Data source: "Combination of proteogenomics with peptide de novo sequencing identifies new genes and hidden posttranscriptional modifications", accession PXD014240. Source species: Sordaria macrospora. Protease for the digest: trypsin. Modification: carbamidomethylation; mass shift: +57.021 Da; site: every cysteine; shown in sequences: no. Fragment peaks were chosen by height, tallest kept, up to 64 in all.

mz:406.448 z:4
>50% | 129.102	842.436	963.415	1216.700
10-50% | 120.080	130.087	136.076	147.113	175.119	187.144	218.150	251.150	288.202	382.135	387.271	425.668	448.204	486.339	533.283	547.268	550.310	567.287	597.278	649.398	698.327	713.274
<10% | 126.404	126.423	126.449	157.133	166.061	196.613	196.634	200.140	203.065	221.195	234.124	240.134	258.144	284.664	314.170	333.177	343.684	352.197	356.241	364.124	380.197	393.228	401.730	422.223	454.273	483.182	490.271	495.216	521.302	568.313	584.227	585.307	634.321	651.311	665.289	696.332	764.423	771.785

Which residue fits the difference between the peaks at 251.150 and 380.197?
The gap is 129.047, which matches glutamate (E), residue mass 129.043.

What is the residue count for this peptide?
14 residues long.

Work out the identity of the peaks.
y1-H2O (129.102), y1-NH3 (130.087), y1 (147.113), y2-H2O (200.140), y2 (218.150), b2 (251.150), y3 (333.177), a3 (352.197), b3 (380.197), y4 (448.204), HTED internal (483.182), y5 (547.268), b8 (963.415)

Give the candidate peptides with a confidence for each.
1. LHETHTEDIVDDAK | 99%

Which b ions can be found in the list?
b2, b3 and b8.

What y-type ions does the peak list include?
y1, y2, y3, y4 and y5.